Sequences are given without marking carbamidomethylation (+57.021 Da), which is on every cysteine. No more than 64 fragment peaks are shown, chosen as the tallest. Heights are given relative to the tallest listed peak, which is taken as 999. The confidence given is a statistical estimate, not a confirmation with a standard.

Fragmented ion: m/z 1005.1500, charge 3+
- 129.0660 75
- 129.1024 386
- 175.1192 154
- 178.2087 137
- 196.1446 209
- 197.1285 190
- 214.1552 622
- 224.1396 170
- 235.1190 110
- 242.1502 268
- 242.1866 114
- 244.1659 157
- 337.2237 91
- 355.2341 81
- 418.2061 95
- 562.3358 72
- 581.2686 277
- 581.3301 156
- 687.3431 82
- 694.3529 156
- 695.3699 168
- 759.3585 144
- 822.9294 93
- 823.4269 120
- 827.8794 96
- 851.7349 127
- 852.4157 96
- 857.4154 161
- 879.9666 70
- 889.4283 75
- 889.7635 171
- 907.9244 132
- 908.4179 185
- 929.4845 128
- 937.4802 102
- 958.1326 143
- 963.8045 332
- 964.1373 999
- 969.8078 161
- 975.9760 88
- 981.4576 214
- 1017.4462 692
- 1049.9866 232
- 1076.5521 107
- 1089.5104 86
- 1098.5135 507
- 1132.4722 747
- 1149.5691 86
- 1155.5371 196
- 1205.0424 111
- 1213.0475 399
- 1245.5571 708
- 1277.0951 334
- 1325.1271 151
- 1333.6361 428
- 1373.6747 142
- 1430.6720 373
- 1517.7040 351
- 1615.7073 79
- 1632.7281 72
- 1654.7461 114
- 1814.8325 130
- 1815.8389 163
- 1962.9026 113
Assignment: (+42.01)-QILKDNPHFVM(+15.99)DSGKLDCYIYNER, 45%; alternatively QILK(+42.01)DNPHFVM(+15.99)DSGKLDCYIYNER, 35%; alternatively QILKDNPHFVM(+15.99)DSGK(+42.01)LDCYIYNER, 10%
The fragments leave the site open.
Interpreted peaks (top candidate):
- 129.0660 75 "none"
- 129.1024 386 "none"
- 175.1192 154 "y1"
- 178.2087 137 "none"
- 196.1446 209 "none"
- 197.1285 190 "none"
- 214.1552 622 "none"
- 224.1396 170 "none"
- 235.1190 110 "none"
- 242.1502 268 "none"
- 242.1866 114 "none"
- 244.1659 157 "none"
- 337.2237 91 "none"
- 355.2341 81 "none"
- 418.2061 95 "y3"
- 562.3358 72 "none"
- 581.2686 277 "y4"
- 581.3301 156 "none"
- 687.3431 82 "none"
- 694.3529 156 "y5"
- 695.3699 168 "none"
- 759.3585 144 "y12++"
- 822.9294 93 "none"
- 823.4269 120 "none"
- 827.8794 96 "none"
- 851.7349 127 "none"
- 852.4157 96 "none"
- 857.4154 161 "y6"
- 879.9666 70 "none"
- 889.4283 75 "none"
- 889.7635 171 "none"
- 907.9244 132 "none"
- 908.4179 185 "none"
- 929.4845 128 "none"
- 937.4802 102 "none"
- 958.1326 143 "none"
- 963.8045 332 "none"
- 964.1373 999 "none"
- 969.8078 161 "none"
- 975.9760 88 "none"
- 981.4576 214 "none"
- 1017.4462 692 "y7"
- 1049.9866 232 "none"
- 1076.5521 107 "none"
- 1089.5104 86 "none"
- 1098.5135 507 "none"
- 1132.4722 747 "y8"
- 1149.5691 86 "none"
- 1155.5371 196 "none"
- 1205.0424 111 "none"
- 1213.0475 399 "none"
- 1245.5571 708 "y9"
- 1277.0951 334 "none"
- 1325.1271 151 "none"
- 1333.6361 428 "none"
- 1373.6747 142 "none"
- 1430.6720 373 "y11"
- 1517.7040 351 "y12"
- 1615.7073 79 "y13-NH3"
- 1632.7281 72 "y13"
- 1654.7461 114 "none"
- 1814.8325 130 "y15-CH4SO"
- 1815.8389 163 "y15-CH4SO M+1"
- 1962.9026 113 "none"

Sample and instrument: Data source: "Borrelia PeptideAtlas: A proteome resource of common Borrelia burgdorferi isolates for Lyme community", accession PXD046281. In terms of species, the sample is from Borreliella burgdorferi. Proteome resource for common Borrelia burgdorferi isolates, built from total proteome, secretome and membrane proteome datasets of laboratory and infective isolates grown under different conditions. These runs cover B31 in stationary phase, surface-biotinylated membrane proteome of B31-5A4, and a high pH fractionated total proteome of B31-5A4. Sample details: run type: fraction series; strain: B31-5A4; extract: total proteome, high pH reversed-phase fractionation; fraction: fraction 7.